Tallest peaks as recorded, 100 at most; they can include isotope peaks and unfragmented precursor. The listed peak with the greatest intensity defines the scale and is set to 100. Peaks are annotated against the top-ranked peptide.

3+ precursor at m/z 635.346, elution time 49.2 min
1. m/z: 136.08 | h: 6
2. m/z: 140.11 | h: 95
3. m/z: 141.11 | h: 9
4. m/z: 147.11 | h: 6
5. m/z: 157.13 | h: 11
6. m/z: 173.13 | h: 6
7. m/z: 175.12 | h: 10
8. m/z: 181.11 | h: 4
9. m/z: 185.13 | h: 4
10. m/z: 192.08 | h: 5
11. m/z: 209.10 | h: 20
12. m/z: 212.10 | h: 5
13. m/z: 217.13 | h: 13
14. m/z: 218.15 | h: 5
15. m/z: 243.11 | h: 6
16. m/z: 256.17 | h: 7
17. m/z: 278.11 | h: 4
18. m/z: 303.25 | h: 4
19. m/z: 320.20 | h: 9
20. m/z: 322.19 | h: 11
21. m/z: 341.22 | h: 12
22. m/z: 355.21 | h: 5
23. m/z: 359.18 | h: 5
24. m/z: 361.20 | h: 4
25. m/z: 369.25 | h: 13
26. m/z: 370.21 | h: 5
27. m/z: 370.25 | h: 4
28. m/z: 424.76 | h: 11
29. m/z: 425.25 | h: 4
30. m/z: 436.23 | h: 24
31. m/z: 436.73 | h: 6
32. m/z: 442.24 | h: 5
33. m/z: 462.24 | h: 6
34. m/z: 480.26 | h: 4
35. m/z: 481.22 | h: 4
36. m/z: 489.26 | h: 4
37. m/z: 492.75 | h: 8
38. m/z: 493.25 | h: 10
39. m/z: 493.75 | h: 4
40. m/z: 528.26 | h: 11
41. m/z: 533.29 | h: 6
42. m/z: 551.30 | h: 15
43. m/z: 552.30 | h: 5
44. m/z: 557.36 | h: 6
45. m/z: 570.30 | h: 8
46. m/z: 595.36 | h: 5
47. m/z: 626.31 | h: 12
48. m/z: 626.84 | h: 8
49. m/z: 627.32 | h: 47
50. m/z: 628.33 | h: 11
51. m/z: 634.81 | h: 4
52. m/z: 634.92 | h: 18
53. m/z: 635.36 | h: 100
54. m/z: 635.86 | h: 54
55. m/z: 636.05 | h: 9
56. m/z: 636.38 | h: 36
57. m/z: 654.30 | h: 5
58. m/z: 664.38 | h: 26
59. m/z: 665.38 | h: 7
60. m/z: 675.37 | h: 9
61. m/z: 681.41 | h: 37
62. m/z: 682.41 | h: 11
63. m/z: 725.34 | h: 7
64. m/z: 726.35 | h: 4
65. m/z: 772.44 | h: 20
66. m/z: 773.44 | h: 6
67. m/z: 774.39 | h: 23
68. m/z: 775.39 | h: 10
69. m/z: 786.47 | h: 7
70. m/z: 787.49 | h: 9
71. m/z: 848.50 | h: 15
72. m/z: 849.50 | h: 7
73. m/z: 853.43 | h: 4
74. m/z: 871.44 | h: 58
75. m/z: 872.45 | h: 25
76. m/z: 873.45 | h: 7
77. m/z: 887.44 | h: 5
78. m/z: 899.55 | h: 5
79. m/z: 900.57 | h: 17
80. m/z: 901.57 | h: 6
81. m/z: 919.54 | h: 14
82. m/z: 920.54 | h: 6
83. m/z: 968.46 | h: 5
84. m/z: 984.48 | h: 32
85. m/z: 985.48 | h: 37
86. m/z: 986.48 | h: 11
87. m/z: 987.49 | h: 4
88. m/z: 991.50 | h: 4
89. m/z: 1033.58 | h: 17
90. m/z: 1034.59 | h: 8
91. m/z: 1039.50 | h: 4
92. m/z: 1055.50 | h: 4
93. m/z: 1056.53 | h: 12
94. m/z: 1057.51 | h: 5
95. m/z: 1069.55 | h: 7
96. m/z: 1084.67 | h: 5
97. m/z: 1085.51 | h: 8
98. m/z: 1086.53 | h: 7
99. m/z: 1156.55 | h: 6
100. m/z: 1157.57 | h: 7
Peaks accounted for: 147.11 -> y1+ +K, 218.15 -> y2+ +A, 355.21 -> y3+ +H, 442.24 -> y4+ +S, 570.30 -> y6+ +GA, 627.32 -> y7+ +G, 774.39 -> y8+ +F, 871.44 -> y9+ +P, 436.23 -> y9++, 985.48 -> y10+ +N, 493.25 -> y10++, 1056.53 -> y11+ +A, 209.10 -> b2+ +AH, 322.19 -> b3+ +L, 480.26 -> b5+ +GT, 551.30 -> b6+ +A, 664.38 -> b7+ +L, 848.50 -> b8+ +K[+56.0262], 424.76 -> b8++, 919.54 -> b9+ +A, 1033.58 -> b10+ +N, 853.43 -> y9-H2O+, 968.46 -> y10-NH3+, 1039.50 -> y11-NH3+, 361.20 -> b4-H2O+, 462.24 -> b5-H2O+, 533.29 -> b6-H2O+, 181.11 -> a2+, 636.38 -> a7+, 157.13 -> internal AL-CO, 185.13 -> internal AL, 212.10 -> internal NP, 256.17 -> internal K[+56.0262]A, 369.25 -> internal ALK[+56.0262], 370.21 -> internal K[+56.0262]AN, 370.25 -> internal ALK[+56.0262] 13C, 425.25 -> b8++ 13C, 436.73 -> y9++ 13C, 493.75 -> y10++ 13C, 552.30 -> b6+ 13C, 628.33 -> y7+ 13C, 665.38 -> b7+ 13C, 775.39 -> y8+ 13C, 849.50 -> b8+ 13C, 872.45 -> y9+ 13C, 873.45 -> y9+ 13C2, 920.54 -> b9+ 13C, 986.48 -> y10+ 13C, 987.49 -> y10+ 13C2, 1034.59 -> b10+ 13C
Peptide candidates: {"AHLGTALK[+56.0262]ANPFGGASHAK": 0.90}
PTMs: propionylation on K8
Molecular formula: C85H134N26O24
Monoisotopic mass: 1903.0064 Da
Bonds covered: 15 of 18
Source protein: Small ribosomal subunit protein uS12 (RPS23, P62266)
Residues: 30-48
Species: Homo sapiens
Observed mass: 1903.016 Da

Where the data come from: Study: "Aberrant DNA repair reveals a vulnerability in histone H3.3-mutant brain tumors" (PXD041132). This one is from Homo sapiens. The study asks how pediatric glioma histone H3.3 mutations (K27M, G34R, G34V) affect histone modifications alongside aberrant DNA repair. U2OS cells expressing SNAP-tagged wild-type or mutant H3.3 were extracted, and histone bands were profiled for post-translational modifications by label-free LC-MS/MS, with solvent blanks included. Total extracts run on SDS-PAGE; histone and SNAP-H3.3 bands excised, propionylated, trypsin digested, C8 StageTip cleaned; C18 nanoLC 50-min gradient, Q Exactive HF DDA top10. Sample details: strain: U2OS; material: cells (histone gel bands from total extract). The protease used was trypsin. MS instrument: Q Exactive HF | fragmentation: HCD.